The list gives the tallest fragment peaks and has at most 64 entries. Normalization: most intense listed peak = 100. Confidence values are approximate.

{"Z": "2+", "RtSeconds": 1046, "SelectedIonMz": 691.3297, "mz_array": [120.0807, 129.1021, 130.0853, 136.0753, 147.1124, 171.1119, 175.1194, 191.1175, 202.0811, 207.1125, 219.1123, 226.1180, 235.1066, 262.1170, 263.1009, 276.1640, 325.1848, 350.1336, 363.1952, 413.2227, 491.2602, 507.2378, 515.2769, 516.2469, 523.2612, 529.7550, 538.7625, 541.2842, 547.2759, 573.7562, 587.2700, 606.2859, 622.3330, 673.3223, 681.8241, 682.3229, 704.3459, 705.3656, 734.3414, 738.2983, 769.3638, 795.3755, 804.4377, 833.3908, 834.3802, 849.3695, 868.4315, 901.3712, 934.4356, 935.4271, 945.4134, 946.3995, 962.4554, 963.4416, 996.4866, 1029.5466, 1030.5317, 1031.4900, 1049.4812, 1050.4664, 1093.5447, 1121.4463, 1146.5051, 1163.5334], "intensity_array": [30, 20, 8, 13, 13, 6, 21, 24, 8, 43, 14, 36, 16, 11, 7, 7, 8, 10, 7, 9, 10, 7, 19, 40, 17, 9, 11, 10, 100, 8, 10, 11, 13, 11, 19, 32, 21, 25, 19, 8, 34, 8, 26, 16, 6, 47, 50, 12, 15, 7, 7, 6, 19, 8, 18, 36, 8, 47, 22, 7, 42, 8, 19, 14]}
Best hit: SSNPQVM(ox)VNAYR
Estimated confidence: 99%
PTMs: oxidation on M7
Mass error: -0.5 ppm
Backbone bonds with an ion: 7 of 11
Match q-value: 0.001
Measured neutral mass: 1380.645 Da
Peak annotations: 136.0753 (immonium Y), 175.1194 (y(1)), 325.1848 (int PQV), 515.2769 (y(9)-CH4SO^2), 523.2612 (y(4)), 538.7625 (y(9)-NH3^2), 547.2759 (y(9)^2), 622.3330 (y(5)), 682.3229 (p-H2O^2), 705.3656 (y(6)-CH4SO), 769.3638 (y(6)), 804.4377 (y(7)-CH4SO), 868.4315 (y(7)), 996.4866 (y(8)), 1029.5466 (y(9)-CH4SO), 1093.5447 (y(9))

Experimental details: The proteins were cleaved with trypsin. Fragmentation = HCD.